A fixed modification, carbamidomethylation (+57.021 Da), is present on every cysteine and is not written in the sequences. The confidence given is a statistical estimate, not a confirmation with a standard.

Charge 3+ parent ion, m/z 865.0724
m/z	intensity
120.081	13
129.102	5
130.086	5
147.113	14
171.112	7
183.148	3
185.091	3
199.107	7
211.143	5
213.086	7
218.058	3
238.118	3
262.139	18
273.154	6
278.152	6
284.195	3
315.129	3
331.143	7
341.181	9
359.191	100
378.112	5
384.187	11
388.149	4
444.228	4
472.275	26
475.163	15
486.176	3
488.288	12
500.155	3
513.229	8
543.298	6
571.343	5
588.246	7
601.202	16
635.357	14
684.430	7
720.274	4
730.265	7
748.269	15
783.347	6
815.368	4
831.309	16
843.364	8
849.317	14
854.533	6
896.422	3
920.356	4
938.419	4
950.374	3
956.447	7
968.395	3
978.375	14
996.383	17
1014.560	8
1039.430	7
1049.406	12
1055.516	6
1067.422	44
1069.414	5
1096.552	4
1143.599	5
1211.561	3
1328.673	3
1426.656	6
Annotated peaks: 147.113 y1, 262.139 y2, 359.191 y3, 472.275 y4, 571.343 y5, 684.430 y6, 854.533 y8, 1014.560 y9, 1143.599 y10, 1328.673 y12, 486.176 b4, 601.202 b5, 748.269 b6, 849.317 b7, 996.383 b8, 1067.422 b9, 129.102 y1-H2O, 130.086 y1-NH3, 341.181 y3-H2O, 730.265 b6-H2O, 831.309 b7-H2O, 978.375 b8-H2O, 1049.406 b9-H2O, 720.274 a6, 968.395 a8, 1039.430 a9, 171.112 int(GL), 183.148 int(IP-CO), 185.091 int(PD-CO), 199.107 int(PT), 211.143 int(IP), 213.086 int(PD), 218.058 int(CG), 284.195 int(GLL), 315.129 int(GQE), 331.143 int(CGL), 384.187 int(PTGQ), 444.228 int(CGLL), 475.163 int(GQEC), 500.155 int(CSHD), 513.229 int(PTGQE), 120.081 F immonium
Suggested sequence: TCSHDFTFAPTGQECGLLVIPDK - almost certain
Chemical formula: C113H173N29O37S2
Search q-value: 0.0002
Neutral mass: 2592.195 Da

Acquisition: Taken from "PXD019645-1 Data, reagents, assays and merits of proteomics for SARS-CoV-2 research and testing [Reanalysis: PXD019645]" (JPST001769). The enzyme used for digestion was trypsin. Instrument of acquisition: Orbitrap Fusion Lumos.